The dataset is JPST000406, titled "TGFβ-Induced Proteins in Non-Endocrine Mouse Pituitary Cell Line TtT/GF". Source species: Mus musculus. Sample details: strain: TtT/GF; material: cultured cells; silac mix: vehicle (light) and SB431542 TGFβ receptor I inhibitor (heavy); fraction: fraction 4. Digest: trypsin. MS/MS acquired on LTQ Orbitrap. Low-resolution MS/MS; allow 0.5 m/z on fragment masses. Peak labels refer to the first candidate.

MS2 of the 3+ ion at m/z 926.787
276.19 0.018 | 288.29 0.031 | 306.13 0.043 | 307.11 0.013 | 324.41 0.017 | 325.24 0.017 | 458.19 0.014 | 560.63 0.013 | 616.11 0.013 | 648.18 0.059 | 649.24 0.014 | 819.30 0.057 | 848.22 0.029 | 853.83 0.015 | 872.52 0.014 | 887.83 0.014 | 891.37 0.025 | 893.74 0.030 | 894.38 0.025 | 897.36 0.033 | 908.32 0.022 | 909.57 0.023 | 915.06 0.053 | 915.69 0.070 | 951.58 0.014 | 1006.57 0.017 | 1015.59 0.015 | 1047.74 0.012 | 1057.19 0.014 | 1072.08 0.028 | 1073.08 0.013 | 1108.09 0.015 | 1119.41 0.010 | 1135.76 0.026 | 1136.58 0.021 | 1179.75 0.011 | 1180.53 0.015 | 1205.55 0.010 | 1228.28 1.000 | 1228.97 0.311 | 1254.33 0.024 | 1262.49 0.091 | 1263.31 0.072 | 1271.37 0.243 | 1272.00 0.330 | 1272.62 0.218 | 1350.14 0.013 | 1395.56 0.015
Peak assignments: 648.18 (y5) | 891.37 (y7) | 1072.08 (y17²⁺) | 1228.28 (y21²⁺) | 819.30 (y21³⁺) | 1272.00 (y22²⁺) | 848.22 (y22³⁺) | 1262.49 (y22-H2O²⁺) | 306.13 (b3-H2O) | 649.24 (y5 isotope)
Interpretation: VHSPSGALEEC[+57.0215]YVTEIDQDK[+6.0201]YAVR[+6.0201], probability 90%
Formula: C107[13C]12H184N32O42S
Matched intensity: 52%
Backbone bonds with an ion: 5 of 23
Protein match: Filamin-A (Flna, Q8BTM8)
Position in protein: 2368-2391